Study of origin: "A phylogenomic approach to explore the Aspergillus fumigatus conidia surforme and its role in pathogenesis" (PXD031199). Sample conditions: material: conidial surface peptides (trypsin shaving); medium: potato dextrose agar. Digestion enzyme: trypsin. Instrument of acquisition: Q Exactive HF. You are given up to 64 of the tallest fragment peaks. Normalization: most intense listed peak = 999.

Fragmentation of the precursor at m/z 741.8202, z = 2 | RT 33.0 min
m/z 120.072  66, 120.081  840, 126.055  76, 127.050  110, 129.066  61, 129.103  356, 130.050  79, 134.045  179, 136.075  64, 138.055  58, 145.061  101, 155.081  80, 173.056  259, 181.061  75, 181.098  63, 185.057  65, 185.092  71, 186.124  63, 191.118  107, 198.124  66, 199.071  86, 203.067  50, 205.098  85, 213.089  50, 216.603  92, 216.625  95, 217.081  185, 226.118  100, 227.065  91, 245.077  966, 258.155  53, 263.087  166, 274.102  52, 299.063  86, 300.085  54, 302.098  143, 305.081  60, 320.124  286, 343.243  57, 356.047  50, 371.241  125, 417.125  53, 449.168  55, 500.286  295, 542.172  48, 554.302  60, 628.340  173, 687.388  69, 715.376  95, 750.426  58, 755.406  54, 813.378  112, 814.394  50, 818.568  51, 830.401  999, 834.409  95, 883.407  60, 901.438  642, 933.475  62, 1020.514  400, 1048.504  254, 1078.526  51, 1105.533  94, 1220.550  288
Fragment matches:
  134.045 y1+
  263.087 y2+
  258.155 b2+
  371.241 b3+
  500.286 b4+
  628.340 b5+
  715.376 b6+
  830.401 b7+
  901.438 b8+
  1048.504 b9+
  1105.533 b10+
  1220.550 b11+
  245.077 y2-H2O+
  417.125 y4-H2O+
  813.378 b7-NH3+
  343.243 a3+
  1020.514 a9+
  145.061 int GD-CO
  173.056 int GD
  185.057 int SD-H2O
  203.067 int SD
  205.098 int FG
  274.102 int SDA
  302.098 int GDE
  320.124 int FGD
  449.168 int FGDE
  120.081 imm F
Candidates, best first:
#1 RTIEQSDAFGDED (very high, 99%)
Molecular formula: C60H91N17O27; Mass error: -0.8 ppm; Backbone bonds with an ion: 11 of 12; Measured neutral mass: 1481.626 Da; Order not shown by the fragments: R1-T2